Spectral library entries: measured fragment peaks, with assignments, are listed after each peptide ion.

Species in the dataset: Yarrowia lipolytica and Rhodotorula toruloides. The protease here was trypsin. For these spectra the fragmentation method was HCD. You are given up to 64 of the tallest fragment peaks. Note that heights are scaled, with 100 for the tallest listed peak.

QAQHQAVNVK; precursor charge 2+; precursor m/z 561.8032
110.070 5.64 H immonium
129.101 5.91 y1-H2O
130.064 1.54
130.085 3.23 y1-NH3
136.075 3.06
142.506 1.64
147.112 12.23 y1
149.350 1.61
159.091 3.21
160.925 1.96
172.107 1.91 a2
178.321 7.71
182.090 2.81 b2-H2O
194.335 1.71
200.102 3.00 b2
203.528 1.82
246.180 4.50 y2
294.153 2.18
308.052 1.94
310.148 1.99 b3-H2O
360.222 4.24 y3
398.226 5.62 y7++
430.211 9.01 b8-H2O++
430.703 2.04 b8-NH3++
442.382 2.11
448.190 2.24 b4-NH3
453.254 3.80
453.744 3.55 y8-NH3++
459.293 2.60 y4
466.206 2.22
479.748 3.11 b9-H2O++
512.270 3.79
530.328 5.41 y5
544.284 6.87
544.776 5.60
552.798 90.04 p-H2O++
553.291 100.00 p-NH3++
553.784 2.49
555.584 5.29
555.920 3.34
576.252 5.58 b5-NH3
588.313 2.72
647.285 2.74 b6-NH3
658.388 7.07 y6
739.825 3.06
745.362 2.61 b7-H2O
746.362 4.10 b7-NH3
763.385 2.65 b7
795.442 9.36 y7
859.411 4.06 b8-H2O
860.400 8.08 b8-NH3
910.639 2.25
923.506 4.84 y8
959.472 3.51 b9-NH3
976.495 2.68 b9
ID confidence: firm

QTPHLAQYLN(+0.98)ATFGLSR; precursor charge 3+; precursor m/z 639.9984
120.080 1.92 F immonium
136.075 21.79 Y immonium
159.076 2.60
185.091 1.91
205.100 3.11
221.128 2.32
230.113 3.26 b2
233.095 3.71
235.119 1.97 int(PH)
249.159 2.54
262.151 2.47 y2
288.118 1.82 int(N(+0.98)AT)
340.690 2.46 y6++
365.703 1.99
379.701 11.71 b7-H2O++
380.196 4.76 b7-NH3++
388.706 8.48 b7++
424.718 2.85 y8-H2O++
432.256 15.01 y4
446.214 1.85 b4-H2O
447.234 4.43
447.730 2.09
456.241 11.10
461.233 12.00 b8-H2O++
461.727 5.02 b8-NH3++
470.238 13.49 b8++
490.265 5.93 y9++
503.777 2.07
512.782 2.84
517.773 2.64 b9-H2O++
547.298 2.73 int(PHLAQ)
559.299 1.86 b5-H2O
560.285 2.60 b5-NH3
575.289 3.53 b10-H2O++
577.308 2.10 b5
579.325 17.30 y5
584.293 2.19 b10++
610.807 1.91 b11-H2O++
630.336 3.27 b6-H2O
631.321 4.92 b6-NH3
633.997 4.43 p-H2O+++
648.346 6.33 b6
680.373 30.81 y6
710.362 2.78 int(PHLAQY)
751.410 13.56 y7
758.395 4.64 b7-H2O
759.379 14.71 b7-NH3
776.405 18.46 b7
820.427 1.87
833.324 2.46
844.941 7.18 y15++
848.426 8.23 y8-H2O
849.414 3.58 y8-NH3
866.436 100.00 y8
921.458 6.73 b8-H2O
922.442 15.89 b8-NH3
934.370 6.07
939.468 25.66 b8
961.508 2.46 y9-H2O
979.520 16.87 y9
1035.525 3.63 b9-NH3
1047.452 4.28
1052.553 5.64 b9
1142.583 5.50 y10
ID confidence: firm

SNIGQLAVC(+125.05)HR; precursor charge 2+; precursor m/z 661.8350
110.070 5.69 H immonium
112.053 2.29
120.080 9.20
136.075 6.45
147.112 2.99
157.060 3.06
174.086 3.32 a2
175.118 12.25 y1
178.316 8.98
185.055 4.11 b2-NH3
186.087 3.70 int(GQ)
199.179 5.54
202.081 66.78 b2
227.175 3.87
233.095 4.06
261.089 6.88
270.144 2.83
285.133 5.41
286.140 2.90
299.170 10.43 int(IGQ)
312.175 4.52 y2
315.165 12.98 b3
372.184 6.70 b4
389.217 3.54
392.130 5.47
449.238 4.60
476.238 3.90
483.216 5.16 b5-NH3
500.242 6.97 b5
504.756 15.65 y8++
532.223 3.03
533.090 2.55
540.235 26.04 y3
552.780 3.44 y9-NH3++
561.297 24.45 y9++
596.303 6.79 b6-NH3
610.289 2.63
613.332 7.04 b6
623.805 8.70
639.302 22.70 y4
644.322 6.19
644.811 2.89
652.332 17.20
653.321 18.78 p-NH3++
710.340 60.35 y5
719.365 5.38
818.438 14.51
823.425 50.85 y6
828.865 3.68
878.393 3.85
878.880 4.54
931.520 5.72
951.483 19.46 y7
991.477 12.79 y8-NH3
1008.505 100.00 y8
1008.700 1.77
1018.504 3.16
1028.489 3.30
1037.532 5.65
1062.560 7.43
1080.514 3.35
1121.589 15.93 y9
1184.583 3.21
ID confidence: firm

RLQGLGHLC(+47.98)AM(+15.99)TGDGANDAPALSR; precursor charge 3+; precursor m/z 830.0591
144.479 9.33
149.156 9.65
173.989 9.70
178.324 53.56
244.477 12.06
262.152 18.44 y2
270.194 15.23 b2
381.722 28.98 b7++
398.252 46.26 b3
438.268 31.96 b8++
459.787 81.20
472.775 23.84
508.295 59.28
543.328 98.73 y5
549.284 36.55 b10++
568.355 23.44 b5
614.365 64.40 y6
625.378 22.78 b6
664.317 16.93 b12-H2O++
673.327 13.54 b12++
729.384 26.83 y7
762.444 23.56 b7
793.891 15.43
802.727 30.64
808.729 18.48 p-CH4SO+++
824.052 21.19 p-H2O+++
843.437 83.74 y8
875.524 20.94 b8
882.205 12.94
914.461 25.78 y9
918.575 20.54
944.544 21.44
971.496 64.36 y10
1026.508 19.26 b9
1060.886 15.26
1086.521 34.08 y11
1097.563 58.74 b10
1143.541 58.35 y12
1244.594 100.00 b11
1391.627 23.11 y14
ID confidence: good

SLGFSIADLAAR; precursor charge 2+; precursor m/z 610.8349
113.391 2.66
113.401 1.38
120.081 9.17 F immonium
173.128 67.92 a2
175.119 3.88 y1
177.102 9.19 int(GF-CO)
178.313 1.12
201.123 28.22 b2
205.097 2.96 int(GF)
233.165 1.20
235.106 1.34 int(FS)
246.156 3.39 y2
258.145 27.98 b3
274.118 2.76 int(GFS-H2O)
292.130 5.34 int(GFS)
303.171 2.02
317.193 5.05 y3
327.168 1.54
359.209 2.25
360.194 2.30
364.951 1.47
365.220 1.48 y7++
377.219 15.33 a4
387.203 4.91 b4-H2O
399.728 1.68 y8-H2O++
405.214 6.46 b4
408.732 1.24 y8++
430.278 13.15 y4
439.197 2.90
440.251 3.42
456.226 2.47
464.250 1.91 a5
473.264 1.19 y9-H2O++
474.237 3.74 b5-H2O
482.268 1.60 y9++
492.246 3.28 b5
501.774 5.22 y10-H2O++
542.302 1.27
545.305 16.53 y5
559.319 1.03
569.307 2.00
572.313 2.17
577.335 2.18 a6
587.319 2.81 b6-H2O
601.830 8.94 p-H2O++
605.328 1.49 b6
616.342 57.57 y6
658.356 1.49 b7-H2O
729.277 1.34
729.426 32.89 y7
798.446 1.08 y8-H2O
816.457 91.85 y8
945.513 1.04 y9-H2O
959.520 1.49
963.524 18.37 y9
977.455 1.31
1002.539 2.44 y10-H2O
1020.546 100.00 y10
ID confidence: firm